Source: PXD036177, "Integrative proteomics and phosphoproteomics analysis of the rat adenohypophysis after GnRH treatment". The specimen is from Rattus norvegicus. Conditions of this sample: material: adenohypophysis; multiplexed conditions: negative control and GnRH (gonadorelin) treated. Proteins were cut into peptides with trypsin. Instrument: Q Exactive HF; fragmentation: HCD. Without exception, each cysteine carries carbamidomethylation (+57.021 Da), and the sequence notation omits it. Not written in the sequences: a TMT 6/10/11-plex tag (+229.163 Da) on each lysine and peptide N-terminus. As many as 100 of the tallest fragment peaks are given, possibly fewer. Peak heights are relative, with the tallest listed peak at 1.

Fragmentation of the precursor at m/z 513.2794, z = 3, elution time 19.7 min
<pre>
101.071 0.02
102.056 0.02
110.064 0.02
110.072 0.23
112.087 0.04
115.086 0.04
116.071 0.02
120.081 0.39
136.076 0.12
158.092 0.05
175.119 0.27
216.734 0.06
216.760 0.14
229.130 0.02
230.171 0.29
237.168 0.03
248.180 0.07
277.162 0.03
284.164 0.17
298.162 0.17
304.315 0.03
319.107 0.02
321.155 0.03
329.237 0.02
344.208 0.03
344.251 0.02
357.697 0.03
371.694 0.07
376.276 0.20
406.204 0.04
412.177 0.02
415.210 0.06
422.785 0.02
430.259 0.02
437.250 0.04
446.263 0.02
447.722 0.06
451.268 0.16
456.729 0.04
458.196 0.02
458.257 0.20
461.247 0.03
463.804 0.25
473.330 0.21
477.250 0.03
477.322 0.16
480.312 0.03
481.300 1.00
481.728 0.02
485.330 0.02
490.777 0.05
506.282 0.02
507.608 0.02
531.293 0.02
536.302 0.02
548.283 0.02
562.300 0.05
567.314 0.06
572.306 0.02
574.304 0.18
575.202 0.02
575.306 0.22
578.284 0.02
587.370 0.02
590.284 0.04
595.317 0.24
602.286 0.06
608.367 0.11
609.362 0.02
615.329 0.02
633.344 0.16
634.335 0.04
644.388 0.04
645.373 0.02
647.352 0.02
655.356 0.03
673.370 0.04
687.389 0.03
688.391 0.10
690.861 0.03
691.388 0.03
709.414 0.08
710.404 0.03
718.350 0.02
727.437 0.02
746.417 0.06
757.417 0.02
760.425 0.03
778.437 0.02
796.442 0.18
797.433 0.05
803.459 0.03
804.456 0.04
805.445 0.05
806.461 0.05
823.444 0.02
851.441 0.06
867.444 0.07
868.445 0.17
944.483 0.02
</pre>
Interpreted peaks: y1 +K 376.276 | y2 +T 477.322 | y3 +M 608.367 | y4 +T 709.414 | y5 +S 796.442 | b1 +N 344.208 | b2 +N 458.257 | b3 +H 595.317 | b3^2 298.162 | b4^2 +F 371.694 | b5^2 +S 415.210 | y4-H2O 691.388 | y5-H2O 778.437 | b3-NH3 578.284 | b5-H2O^2 406.204 | b6-H2O^2 456.729 | a2 430.259 | a3 567.314 | parent-NH3^3 507.608 | immonium H 110.072 | immonium F 120.081 | intact tag 230.171
First choice: NNHFSTMTK
Est. probability: 99%
Mods: only the fixed ones | Formula: C61[13C]8H110N16[15N]2O19S | Error: +2.6 ppm | Intensity explained: 34% | Cleavages seen: 8 of 8 | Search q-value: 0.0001 | Precursor neutral mass: 1536.816 Da | Residues whose order the peaks leave open: none